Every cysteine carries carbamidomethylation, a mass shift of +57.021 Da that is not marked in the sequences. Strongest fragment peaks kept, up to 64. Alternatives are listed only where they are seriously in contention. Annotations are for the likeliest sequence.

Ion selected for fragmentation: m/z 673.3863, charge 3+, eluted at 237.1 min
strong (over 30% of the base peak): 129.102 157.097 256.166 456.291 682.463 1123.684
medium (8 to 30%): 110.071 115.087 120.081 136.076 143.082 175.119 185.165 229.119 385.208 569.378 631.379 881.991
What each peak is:
175.119	y1 +R
456.291	y4 +PAL
569.378	y5 +I
682.463	y6 +L
1123.684	y11
881.991	y16++
157.097	b1 +(carb)-L
256.166	b2 +V
385.208	b3 +E
129.102	a1
229.119	int. VE
110.071	H immonium
Leading candidate: (carb)-LVELLM(ox)HPSASVLIPALR
Match confidence: 35%
Also possible: something else, probability 65%

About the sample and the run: Protease: trypsin. MS used: Q Exactive.